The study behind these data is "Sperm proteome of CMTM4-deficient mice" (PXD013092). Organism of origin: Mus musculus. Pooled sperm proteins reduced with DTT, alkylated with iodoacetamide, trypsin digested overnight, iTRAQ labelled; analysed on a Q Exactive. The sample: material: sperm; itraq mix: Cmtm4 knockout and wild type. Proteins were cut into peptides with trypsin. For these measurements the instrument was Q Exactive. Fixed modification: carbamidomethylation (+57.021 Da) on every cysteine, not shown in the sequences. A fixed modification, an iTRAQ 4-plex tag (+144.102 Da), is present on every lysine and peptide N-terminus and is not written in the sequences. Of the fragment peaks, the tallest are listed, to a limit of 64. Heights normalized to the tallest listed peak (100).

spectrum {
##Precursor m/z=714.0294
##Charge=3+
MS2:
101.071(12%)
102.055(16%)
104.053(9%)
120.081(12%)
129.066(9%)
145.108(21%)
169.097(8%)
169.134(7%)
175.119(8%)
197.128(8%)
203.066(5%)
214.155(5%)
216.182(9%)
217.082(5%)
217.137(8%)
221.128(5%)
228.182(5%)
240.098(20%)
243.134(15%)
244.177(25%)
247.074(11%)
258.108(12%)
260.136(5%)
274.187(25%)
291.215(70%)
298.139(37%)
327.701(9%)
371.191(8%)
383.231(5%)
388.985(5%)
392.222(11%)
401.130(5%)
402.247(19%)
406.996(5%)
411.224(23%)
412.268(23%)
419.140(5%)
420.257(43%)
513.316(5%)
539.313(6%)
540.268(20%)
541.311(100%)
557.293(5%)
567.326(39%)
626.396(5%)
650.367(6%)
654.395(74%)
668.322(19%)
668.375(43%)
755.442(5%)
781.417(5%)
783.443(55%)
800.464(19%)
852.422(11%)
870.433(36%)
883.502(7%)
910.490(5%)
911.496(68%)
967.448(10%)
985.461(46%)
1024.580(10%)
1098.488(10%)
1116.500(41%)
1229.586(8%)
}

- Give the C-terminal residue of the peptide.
  Lysine, symbol K.

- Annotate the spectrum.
  101.07: imm Q; 102.06: imm E; 104.05: imm M; 120.08: imm F; 145.11: intact tag; 169.10: internal PA; 203.07: internal DS; 216.18: a1; 217.08: internal DT; 240.10: internal EQ-H2O; 243.13: internal EL; 244.18: b1; 247.07: internal MD; 258.11: internal EQ; 274.19: y1-NH3; 291.22: y1; 298.14: internal PAE; 371.19: internal LEQ; 402.25: y2-H2O; 411.22: internal PAEL; 412.27: b3; 419.14: internal DSDT; 420.26: y2; 513.32: a4; 540.27: internal PAELE; 541.31: b4; 567.33: y3; 626.40: a5; 650.37: y4-H2O; 654.40: b5; 668.32: internal PAELEQ; 668.38: y4; 755.44: a6; 783.44: b6; 852.42: y6-H2O; 870.43: y6; 883.50: a7; 911.50: b7; 967.45: y7-H2O; 985.46: y7; 1024.58: b8; 1098.49: y8-H2O; 1116.50: y8; 1229.59: y9

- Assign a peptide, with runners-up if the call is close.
  VPAELEQIMDSDTFEK (prob. 0.99)

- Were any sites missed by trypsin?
  No, none.

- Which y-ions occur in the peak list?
  y1, y2, y3, y4, y6, y7, y8 and y9.

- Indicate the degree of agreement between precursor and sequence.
  Calculated m/z: 714.0289; error: +0.7 ppm.

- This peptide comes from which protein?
  CAAX prenyl protease 1 homolog (Zmpste24, Q80W54), residues 51 to 66.